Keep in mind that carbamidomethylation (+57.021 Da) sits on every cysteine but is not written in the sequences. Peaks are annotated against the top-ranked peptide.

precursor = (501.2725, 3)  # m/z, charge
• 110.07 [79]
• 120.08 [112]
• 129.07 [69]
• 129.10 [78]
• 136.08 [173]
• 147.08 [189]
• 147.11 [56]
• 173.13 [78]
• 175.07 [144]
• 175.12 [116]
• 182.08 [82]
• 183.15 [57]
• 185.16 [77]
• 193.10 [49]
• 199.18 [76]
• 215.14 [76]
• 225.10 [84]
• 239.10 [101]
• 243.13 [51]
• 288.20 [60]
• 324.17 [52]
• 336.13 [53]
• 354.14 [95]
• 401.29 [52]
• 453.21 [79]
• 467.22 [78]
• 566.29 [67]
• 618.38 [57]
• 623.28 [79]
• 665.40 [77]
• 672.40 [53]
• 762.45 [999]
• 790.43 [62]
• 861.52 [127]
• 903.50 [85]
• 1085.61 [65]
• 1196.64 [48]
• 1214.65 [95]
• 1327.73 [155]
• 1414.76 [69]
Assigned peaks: 175.12 y1 +R, 288.20 y2 +L, 401.29 y3 +I, 665.40 y5 +YT, 762.45 y6 +P, 861.52 y7 +V, 1085.61 y9 +SH, 1214.65 y10 +E, 1327.73 y11 +L, 1414.76 y12 +S, 175.07 b2 +SS, 1196.64 y10-H2O, 623.28 b6-H2O, 147.08 a2, 215.14 int TI, 225.10 int SH, 243.13 int LE, 324.17 int SHV, 336.13 int ESH-H2O, 354.14 int ESH, 453.21 int ESHV, 467.22 int LESH, 110.07 imm H, 136.08 imm Y
Plausible peptides: {"SSLESHVPYTILR": "99%"}
Calculated mass: 1500.7936 Da
Matched intensity: 73%
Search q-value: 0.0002
Order not shown by the fragments: S5-H6, Y9-T10

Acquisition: The sample was sourced from Arabidopsis thaliana. Conditions of this sample: strain: Col-0; material: root; treatment: biotin 150 µM, 1 h; extract: streptavidin pull-down of biotinylated proteins. The proteins had been digested by trypsin. Measured on Q Exactive HF. Fragment peaks have been charge-reduced to 1+ wherever their charge could be determined.